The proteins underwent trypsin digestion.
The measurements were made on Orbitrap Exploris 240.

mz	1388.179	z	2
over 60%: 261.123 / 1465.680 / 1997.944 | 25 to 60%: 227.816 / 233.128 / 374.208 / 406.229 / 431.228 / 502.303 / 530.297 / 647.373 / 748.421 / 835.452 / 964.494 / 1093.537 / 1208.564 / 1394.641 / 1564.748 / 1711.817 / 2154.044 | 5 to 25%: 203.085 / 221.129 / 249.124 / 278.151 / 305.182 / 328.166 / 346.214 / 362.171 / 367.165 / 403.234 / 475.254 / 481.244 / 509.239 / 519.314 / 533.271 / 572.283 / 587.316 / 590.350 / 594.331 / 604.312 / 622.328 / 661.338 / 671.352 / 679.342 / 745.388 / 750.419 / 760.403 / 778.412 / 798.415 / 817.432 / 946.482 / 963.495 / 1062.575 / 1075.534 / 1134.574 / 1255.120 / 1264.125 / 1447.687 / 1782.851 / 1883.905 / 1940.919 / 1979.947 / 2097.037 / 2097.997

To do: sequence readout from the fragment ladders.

The precursor ion at m/z 1388.179 carries charge 2+, so its neutral mass is 2774.343 Da.

y series read C-terminus first; origin at water plus a proton (19.018):
y ion 305.182: +286.164 = a gap, not read here
y ion 406.229: +101.047 = T
y ion 519.314: +113.085 = L/I
y ion 590.350: +71.036 = A
y ion 647.373: +57.023 = G
y ion 748.421: +101.048 = T
y ion 835.452: +87.031 = S
y ion 964.494: +129.042 = E
y ion 1093.537: +129.043 = E
y ion 1208.564: +115.027 = D
y ion 1394.641: +186.077 = W
y ion 1465.680: +71.039 = A
y ion 1564.748: +99.068 = V
y ion 1711.817: +147.069 = F
y ion 1782.851: +71.034 = A
y ion 1883.905: +101.054 = T
y ion 1997.944: +114.039 = maybe N, or G + G
y ion 2154.044: +156.100 = a gap, perhaps R, or G + V
The last y ion falls 621.31 short of MH+, which corresponds to a gap, not read here

In the b series, reading runs from the N-terminus and begins at a proton (1.007):
b2 249.124: +248.117 = a gap, perhaps F + T
b4 509.239: +260.115 = a gap, perhaps L/I + M(+15.99), or P + Y
b5 622.328: +113.089 = L/I
b6 679.342: +57.014 = G
b7 778.412: +99.070 = V
b ion 1940.919: +1162.507 = a gap, not read here

These singly charged ions give only part of the sequence: {248.117}{260.115}LGV{114.039}TAFVAWDEESTGALT{286.164}. Read L as L or I.

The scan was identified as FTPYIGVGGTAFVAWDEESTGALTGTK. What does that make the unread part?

The gap of 248.117 is FT, calculated 248.116.
The gap of 260.115 is PY, calculated 260.116.
The gap of 114.039 is GG, calculated 114.043.
The gap of 286.164 is GTK, calculated 286.164.
Peptide mass: 2774.344 Da (calculated).

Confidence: 0.99
What each peak is: 305.182 y3 | 406.229 y4 | 519.314 y5 | 590.350 y6 | 647.373 y7 | 748.421 y8 | 835.452 y9 | 964.494 y10 | 1093.537 y11 | 1208.564 y12 | 1394.641 y13 | 1465.680 y14 | 1564.748 y15 | 1711.817 y16 | 1782.851 y17 | 1883.905 y18 | 1997.944 y20 | 2154.044 y22 | 1264.125 y25²⁺ | 249.124 b2 | 509.239 b4 | 622.328 b5 | 679.342 b6 | 778.412 b7 | 1940.919 b18 | 946.482 y10-H2O | 1075.534 y11-H2O | 1979.947 y20-H2O | 1255.120 y25-H2O²⁺ | 328.166 b3-H2O | 604.312 b5-H2O | 661.338 b6-H2O | 760.403 b7-H2O | 221.129 a2 | 481.244 a4 | 594.331 a5 | 750.419 a7 | 233.128 internal PY-CO | 261.123 internal PY | 362.171 internal TPY | 374.208 internal PYI | 431.228 internal PYIG | 475.254 internal TPYI | 530.297 internal PYIGV | 587.316 internal PYIGVG